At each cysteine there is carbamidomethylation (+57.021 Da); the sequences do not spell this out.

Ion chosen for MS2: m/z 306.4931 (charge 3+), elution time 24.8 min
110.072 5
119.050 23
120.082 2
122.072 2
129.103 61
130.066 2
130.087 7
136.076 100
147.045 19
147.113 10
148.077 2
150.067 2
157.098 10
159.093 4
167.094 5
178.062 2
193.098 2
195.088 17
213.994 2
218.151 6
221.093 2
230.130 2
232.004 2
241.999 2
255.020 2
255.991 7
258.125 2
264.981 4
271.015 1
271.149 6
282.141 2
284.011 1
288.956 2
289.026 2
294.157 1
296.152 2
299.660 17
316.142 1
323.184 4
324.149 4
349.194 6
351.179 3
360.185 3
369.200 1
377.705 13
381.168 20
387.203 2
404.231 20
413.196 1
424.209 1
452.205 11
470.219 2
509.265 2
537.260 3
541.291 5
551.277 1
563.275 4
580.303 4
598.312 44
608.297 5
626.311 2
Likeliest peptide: YGVGHWAK (near certain, 99%)
Formula: C44H60N12O10
Error: +2.1 ppm
Matched intensity: 77%
Taxon: Homo sapiens
Neutral mass: 916.457 Da
Annotated peaks:
* 110.072 = immonium H
* 129.103 = y1-H2O+
* 130.087 = y1-NH3+
* 136.076 = immonium Y
* 147.113 = y1+
* 157.098 = int GV
* 159.093 = immonium W
* 167.094 = int GH-CO
* 193.098 = a2+
* 195.088 = int GH
* 218.151 = y2+
* 221.093 = b2+
* 230.130 = int WA-CO
* 258.125 = int WA
* 271.149 = y4++
* 294.157 = int VGH
* 296.152 = int HW-CO
* 299.660 = y5++
* 324.149 = int HW
* 349.194 = y6++
* 351.179 = int GVGH
* 377.705 = y7++
* 381.168 = int GHW
* 387.203 = y3-NH3+
* 404.231 = y3+
* 452.205 = int GHWA
* 541.291 = y4+
* 598.312 = y5+

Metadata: Material from Homo sapiens was analysed. Proteins were cut into peptides with trypsin. Fragmentation used: HCD.